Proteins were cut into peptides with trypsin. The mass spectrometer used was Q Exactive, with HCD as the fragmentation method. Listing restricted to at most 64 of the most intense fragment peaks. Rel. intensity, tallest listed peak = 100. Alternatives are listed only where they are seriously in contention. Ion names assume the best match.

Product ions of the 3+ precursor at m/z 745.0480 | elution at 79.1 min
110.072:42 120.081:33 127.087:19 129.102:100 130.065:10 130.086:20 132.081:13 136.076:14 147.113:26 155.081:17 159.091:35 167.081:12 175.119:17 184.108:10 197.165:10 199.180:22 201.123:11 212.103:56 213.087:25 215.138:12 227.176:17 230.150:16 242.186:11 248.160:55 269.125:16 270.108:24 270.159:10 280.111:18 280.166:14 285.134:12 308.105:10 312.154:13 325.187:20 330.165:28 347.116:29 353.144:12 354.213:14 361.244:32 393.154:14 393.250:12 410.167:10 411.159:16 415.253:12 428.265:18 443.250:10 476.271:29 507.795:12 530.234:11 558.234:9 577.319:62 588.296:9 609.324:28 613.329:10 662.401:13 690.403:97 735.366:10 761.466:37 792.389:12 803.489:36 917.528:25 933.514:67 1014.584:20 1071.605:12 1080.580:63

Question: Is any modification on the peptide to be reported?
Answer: Yes, it is modified: carbamidomethylation on C4.

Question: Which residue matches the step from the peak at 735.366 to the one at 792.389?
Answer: The residue mass of glycine (G) is 57.021, which matches the gap of 57.023.

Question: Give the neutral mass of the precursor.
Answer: Taking the proton mass 1.00728 off the m/z and then multiplying by 3 gives 2232.122 Da.

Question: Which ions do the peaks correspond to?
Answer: 147.113: y1 +K; 248.160: y2 +T; 361.244: y3 +I; 476.271: y4 +D; 577.319: y5 +T; 690.403: y6 +L; 803.489: y7 +I; 917.528: y8 +N; 1014.584: y9 +P; 507.795: y9++; 1071.605: y10 +G; 242.186: b2 +KI; 428.265: b3 +W; 588.296: b4 +C[+57.0215]; 735.366: b5 +F; 792.389: b6 +G; 129.102: y1-H2O; 130.086: y1-NH3; 230.150: y2-H2O; 269.125: internal GPN; 270.108: internal GPD; 312.154: internal LTD-H2O; 325.187: internal PNI; 330.165: internal LTD; 443.250: internal ILTD; 120.081: Imm-F; 159.091: Imm-W

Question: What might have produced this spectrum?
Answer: KIWC[+57.0215]FGPDGTGPNILTDITK
Chance of being right: 0.99

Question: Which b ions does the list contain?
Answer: b2, b3, b4, b5 and b6.